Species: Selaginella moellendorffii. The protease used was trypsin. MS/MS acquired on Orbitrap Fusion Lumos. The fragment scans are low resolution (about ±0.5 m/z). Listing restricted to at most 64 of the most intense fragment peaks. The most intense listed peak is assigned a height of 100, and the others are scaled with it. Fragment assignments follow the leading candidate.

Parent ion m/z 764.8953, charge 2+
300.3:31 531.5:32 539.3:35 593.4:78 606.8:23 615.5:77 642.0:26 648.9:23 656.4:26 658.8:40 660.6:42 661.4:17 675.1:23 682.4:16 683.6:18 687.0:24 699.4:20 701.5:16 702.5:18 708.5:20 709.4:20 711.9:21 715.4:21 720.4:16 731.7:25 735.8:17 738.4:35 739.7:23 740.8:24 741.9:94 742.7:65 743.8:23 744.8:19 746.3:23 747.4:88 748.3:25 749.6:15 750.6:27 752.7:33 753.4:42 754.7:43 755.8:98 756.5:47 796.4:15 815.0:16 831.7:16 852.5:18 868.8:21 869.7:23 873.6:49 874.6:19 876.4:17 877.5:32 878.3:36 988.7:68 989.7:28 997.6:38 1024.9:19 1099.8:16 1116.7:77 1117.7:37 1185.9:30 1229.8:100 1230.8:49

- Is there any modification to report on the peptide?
  No modifications to list.

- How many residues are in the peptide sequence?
  A total of 13 residues.

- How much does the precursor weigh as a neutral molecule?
  The m/z less the proton mass (1.00728), all multiplied by 2, is 1527.776 Da.

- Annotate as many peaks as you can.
  b2 at 300.3; y5 at 531.5; y11^2 at 615.5; b5 at 656.4; y6 at 660.6; y6 isotope at 661.4; y12^2 at 708.5; precursor-H2O^2 at 755.8; b7-NH3 at 852.5; b7 at 869.7; y8 at 873.6; y8 isotope at 874.6; y9 at 988.7; y9 isotope at 989.7; y10 at 1116.7; y10 isotope at 1117.7; y11 at 1229.8; y11 isotope at 1230.8

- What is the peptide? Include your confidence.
  LWLQDNVEDAGLR
Chance of being right: 99%

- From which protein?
  Uncharacterized protein TIR1B-1 (TIR1B-1, D8R5Z3), residues 361 to 373 (shared; other genes: 1).